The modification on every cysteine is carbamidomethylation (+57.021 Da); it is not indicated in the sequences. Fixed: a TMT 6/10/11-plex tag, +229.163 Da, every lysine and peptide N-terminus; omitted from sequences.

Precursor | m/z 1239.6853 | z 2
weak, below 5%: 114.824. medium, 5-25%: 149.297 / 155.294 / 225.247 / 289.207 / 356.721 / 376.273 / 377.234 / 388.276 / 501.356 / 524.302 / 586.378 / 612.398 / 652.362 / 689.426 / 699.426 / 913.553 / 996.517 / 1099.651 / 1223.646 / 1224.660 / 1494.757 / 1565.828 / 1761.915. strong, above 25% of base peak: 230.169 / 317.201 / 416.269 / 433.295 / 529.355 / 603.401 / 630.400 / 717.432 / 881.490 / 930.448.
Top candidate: SVLTSPVAN[+0.9840]GVNLDYDGLGK (likely); or SVLTSPVANGVNLDYDGLGK with an M+1 precursor (long shot)
The extra dalton could be deamidation or an isotope peak.
Peaks accounted for (best match): 376.273 (y1); 433.295 (y2); 603.401 (y4); 881.490 (y6); 996.517 (y7); 1223.646 (y9); 1494.757 (y12); 1761.915 (y15); 317.201 (b1); 416.269 (b2); 529.355 (b3); 630.400 (b4); 717.432 (b5); 913.553 (b7); 586.378 (y4-NH3); 699.426 (b5-H2O); 289.207 (a1); 388.276 (a2); 501.356 (a3); 230.169 (tag ion); 1224.660 (y9 isotope)

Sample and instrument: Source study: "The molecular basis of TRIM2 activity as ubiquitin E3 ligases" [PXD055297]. Species listed for the study: Homo sapiens and Mus musculus. Experimental condition: method: TMT isobaric labelling, high pH reversed-phase fractionation, nanoLC-MS/MS DDA; fraction: fraction 3. Digestion protease: trypsin. The method of fragmentation was HCD.